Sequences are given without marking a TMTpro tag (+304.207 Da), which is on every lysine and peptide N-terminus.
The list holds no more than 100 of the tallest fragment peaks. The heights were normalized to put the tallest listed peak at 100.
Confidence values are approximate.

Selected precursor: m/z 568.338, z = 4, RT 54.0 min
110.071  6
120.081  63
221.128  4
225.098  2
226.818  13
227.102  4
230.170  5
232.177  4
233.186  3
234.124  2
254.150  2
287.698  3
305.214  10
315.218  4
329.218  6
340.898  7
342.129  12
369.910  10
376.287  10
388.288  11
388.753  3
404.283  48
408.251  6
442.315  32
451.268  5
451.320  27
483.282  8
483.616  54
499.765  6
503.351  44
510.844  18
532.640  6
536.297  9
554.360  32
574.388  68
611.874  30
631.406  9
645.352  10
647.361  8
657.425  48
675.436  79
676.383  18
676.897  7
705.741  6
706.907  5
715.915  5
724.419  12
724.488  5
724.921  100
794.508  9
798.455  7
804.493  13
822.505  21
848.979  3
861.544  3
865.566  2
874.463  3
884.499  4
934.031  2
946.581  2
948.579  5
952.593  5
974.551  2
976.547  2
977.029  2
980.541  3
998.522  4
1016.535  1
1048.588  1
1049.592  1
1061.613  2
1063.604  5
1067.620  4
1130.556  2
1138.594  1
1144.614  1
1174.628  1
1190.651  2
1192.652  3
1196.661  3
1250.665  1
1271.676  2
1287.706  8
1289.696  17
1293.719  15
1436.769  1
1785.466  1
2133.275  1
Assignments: 451.320 (y1 +K), 442.315 (y2++ +K), 510.844 (y3++ +H), 340.898 (y3+++), 554.360 (y4++ +S), 369.910 (y4+++), 611.874 (y5++ +D), 408.251 (y5+++), 451.268 (y6+++ +E), 724.921 (y7++ +P), 483.616 (y7+++), 798.455 (y8++ +F), 532.640 (y8+++), 848.979 (y9++ +T), 884.499 (y10++ +A), 934.031 (y11++ +V), 404.283 (b1 +V), 503.351 (b2 +V), 574.388 (b3 +A), 675.436 (b4 +T), 822.505 (b5 +F), 1250.665 (b9), 715.915 (y7-H2O++), 657.425 (b4-H2O), 804.493 (b5-H2O), 376.287 (a1), 794.508 (a5), 225.098 (int(SH)), 227.102 (int(PE)), 342.129 (int(PED)), 998.522 (int(PEDSHK)), 110.071 (imm H), 120.081 (imm F), 305.214 (cleaved tag)
Interpretation: VVATFPEDSHKK
Certainty: 99%
Chemical formula: C85[13C]21H171N19[15N]6O28
Theoretical neutral mass: 2269.3252 Da
Intensity explained: 75%
Bond coverage: 11 of 11

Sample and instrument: Cleaved with trypsin. The mass spectrometer was Orbitrap Fusion Lumos.